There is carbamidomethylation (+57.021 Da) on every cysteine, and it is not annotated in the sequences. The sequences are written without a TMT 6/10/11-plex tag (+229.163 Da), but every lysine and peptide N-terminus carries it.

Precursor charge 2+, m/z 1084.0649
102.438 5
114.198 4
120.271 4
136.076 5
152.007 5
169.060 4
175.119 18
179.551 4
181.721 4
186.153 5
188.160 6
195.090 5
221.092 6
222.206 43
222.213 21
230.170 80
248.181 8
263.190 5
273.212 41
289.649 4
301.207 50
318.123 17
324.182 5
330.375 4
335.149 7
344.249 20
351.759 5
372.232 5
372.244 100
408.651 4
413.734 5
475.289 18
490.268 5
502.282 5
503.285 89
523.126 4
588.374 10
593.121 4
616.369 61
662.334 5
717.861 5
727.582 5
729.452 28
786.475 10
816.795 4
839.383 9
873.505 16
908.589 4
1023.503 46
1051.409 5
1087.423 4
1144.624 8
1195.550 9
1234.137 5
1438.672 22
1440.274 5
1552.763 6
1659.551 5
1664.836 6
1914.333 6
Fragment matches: 136.08 (immonium Y); 175.12 (y1); 221.09 (internal GY); 230.17 (whole tag); 273.21 (a1); 301.21 (b1); 318.12 (y2-NH3); 335.15 (y2); 344.25 (a2); 372.24 (b2); 475.29 (a3); 503.29 (b3); 588.37 (a4); 616.37 (b4); 729.45 (b5); 786.48 (b6); 839.38 (y7); 873.51 (b7); 1023.50 (y9); 1144.62 (b10); 1195.55 (y11); 1438.67 (y14); 1664.84 (y16)
Peptide: AAMLLGSVGDALGYGNICR [99%]
Molecular formula: C90[13C]4H156N25[15N]O28S2
Theoretical neutral mass: 2166.1128 Da
Error: +1.1 ppm
Protein: Inactive ADP-ribosyltransferase ARH2 (Adprhl1, Q8BGK2)
Protein positions: 6-24
Measured neutral mass: 2166.115 Da

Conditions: Taxon: Mus musculus. The study examines how protein isoform usage in the mouse heart changes with age and with isoproterenol-induced pathological hypertrophy, compared with the fetal gene program. Adult and aged mice of both sexes received saline or isoproterenol by osmotic pump for 7 or 14 days. Left ventricle proteomes were multiplexed with TMT 10-plex. The proteins underwent trypsin digestion. Spectra were acquired by HCD fragmentation; the instrument was Q Exactive.